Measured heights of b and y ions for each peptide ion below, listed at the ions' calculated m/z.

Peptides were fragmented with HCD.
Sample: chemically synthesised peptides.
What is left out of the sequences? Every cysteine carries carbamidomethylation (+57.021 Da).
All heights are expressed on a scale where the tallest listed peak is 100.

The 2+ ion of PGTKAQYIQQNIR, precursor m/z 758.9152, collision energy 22
1133.61 100.0 [y9]; 1062.57 98.9 [y8]; 934.51 88.3 [y7]; 658.36 75.3 [y5]; 384.22 74.3 [b4]
771.45 72.6 [y6]; 746.38 65.3 [b7]; 583.32 62.7 [b6]; 681.88 51.9 [y11^2]; 631.35 49.1 [y10^2]
530.30 47.5 [y4]; 455.26 46.3 [b5]; 859.47 46.2 [b8]; 987.53 39.4 [b9]; 175.12 21.3 [y1]
1342.71 15.1 [b12]; 288.20 11.7 [y2]

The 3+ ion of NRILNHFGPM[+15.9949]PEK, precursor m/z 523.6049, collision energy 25
374.71 100.0 [b6^2]; 674.32 78.9 [y6]; 598.80 57.1 [b10^2]; 448.25 54.9 [b7^2]; 611.36 49.5 [b5]
821.39 35.0 [y7]; 476.76 33.1 [b8^2]; 711.85 30.5 [b12^2]; 748.42 29.2 [b6]; 373.21 21.1 [y3]
617.30 17.5 [y5]; 147.11 17.2 [y1]; 479.73 16.0 [y8^2]; 411.20 11.0 [y7^2]; 497.32 5.0 [b4]
525.29 4.6 [b9^2]; 647.33 3.1 [b11^2]; 649.83 2.9 [y11^2]; 276.16 2.8 [y2]; 895.49 2.4 [b7]
309.15 2.4 [y5^2]; 536.75 2.2 [y9^2]; 384.24 2.0 [b3]; 958.45 1.7 [y8]; 306.18 1.2 [b5^2]
593.29 1.2 [y10^2]; 952.51 1.2 [b8]; 271.15 1.1 [b2]

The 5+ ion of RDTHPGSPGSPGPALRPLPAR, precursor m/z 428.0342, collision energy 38
524.32 100.0 [y10^2]; 495.81 76.1 [y9^2]; 572.85 61.6 [y11^2]; 553.35 43.9 [y5]; 175.12 43.3 [y1]
376.18 41.4 [b7^2]; 751.35 30.0 [b7]; 447.29 29.2 [y8^2]; 453.21 20.3 [b9^2]; 332.66 19.1 [b6^2]
664.32 16.8 [b6]; 510.24 14.4 [b4]; 330.88 11.3 [y9^3]; 343.21 10.9 [y3]; 411.77 10.4 [y7^2]
424.70 8.1 [b8^2]; 255.62 6.6 [b4^2]; 382.24 4.9 [y11^3]; 246.16 4.3 [y2]; 905.42 3.8 [b9]
172.11 3.5 [y3^2]; 616.37 2.9 [y12^2]; 644.88 2.9 [y13^2]; 496.73 2.6 [b10^2]; 304.15 2.3 [b5^2]

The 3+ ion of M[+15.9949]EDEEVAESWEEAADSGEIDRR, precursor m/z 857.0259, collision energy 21
910.91 100.0 [y16^2]; 960.44 55.7 [y17^2]; 1147.00 53.9 [y20^2]; 875.39 37.9 [y15^2]; 1089.48 33.8 [y19^2]
1024.96 33.5 [y18^2]; 277.09 30.4 [b2]; 810.87 28.1 [y14^2]; 749.27 25.2 [b6]; 650.20 22.6 [b5]
392.11 18.5 [b3]; 521.15 15.9 [b4]; 767.35 8.8 [y13^2]; 416.72 8.1 [y7^2]; 1211.52 6.9 [y21^2]
609.79 5.2 [y11^2]; 331.22 5.0 [y2]; 820.30 4.8 [b7]; 175.12 4.2 [y1]; 166.11 3.2 [y2^2]

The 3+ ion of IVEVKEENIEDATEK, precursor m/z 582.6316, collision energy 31
767.37 100.0 [y13^2]; 816.90 44.2 [y14^2]; 653.31 39.4 [y11^2]; 213.16 36.7 [b2]; 702.85 34.4 [y12^2]
460.22 28.8 [y8^2]; 692.31 26.3 [y6]; 147.11 23.1 [y1]; 941.49 17.6 [b8]; 1177.52 16.3 [y10]
919.44 16.3 [y8]; 563.27 14.7 [y5]; 448.24 12.5 [y4]; 377.20 9.4 [y3]; 276.16 7.2 [y2]
1048.48 7.1 [y9]; 805.39 6.5 [y7]; 342.20 4.4 [b3]

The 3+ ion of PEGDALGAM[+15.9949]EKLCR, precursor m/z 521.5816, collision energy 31
668.82 100.0 [y12^2]; 733.34 71.2 [y13^2]; 227.10 50.5 [b2]; 490.74 43.7 [y8^2]; 980.47 40.8 [y8]
582.80 35.4 [y10^2]; 448.23 31.5 [y3]; 547.28 29.7 [y9^2]; 705.37 26.7 [y5]; 576.33 23.7 [y4]
640.29 18.8 [b7]; 640.31 18.8 [y11^2]; 399.15 16.5 [b4]; 335.15 15.3 [y2]; 426.71 14.7 [y6^2]
852.41 13.5 [y6]; 175.12 12.2 [y1]; 470.19 11.6 [b5]; 462.23 10.1 [y7^2]; 284.12 8.8 [b3]
711.33 8.4 [b8]; 923.44 7.5 [y7]; 1093.55 4.9 [y9]; 288.67 3.5 [y4^2]; 353.19 2.2 [y5^2]
1164.59 0.9 [y10]; 858.37 0.7 [b9]; 987.41 0.7 [b10]

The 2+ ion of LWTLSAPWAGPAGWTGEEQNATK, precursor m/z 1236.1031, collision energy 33
1445.67 100.0 [y14]; 401.22 94.4 [b3]; 1799.83 67.4 [y17]; 977.45 57.7 [y9]; 1388.64 51.9 [y13]
1516.70 44.8 [y15]; 876.41 39.4 [y8]; 1220.55 37.9 [y11]; 300.17 35.7 [b2]; 900.42 35.3 [y17^2]
514.30 30.7 [b4]; 690.34 23.1 [y6]; 433.24 15.4 [y4]; 319.20 13.3 [y3]; 672.37 13.2 [b6]
561.30 12.0 [y5]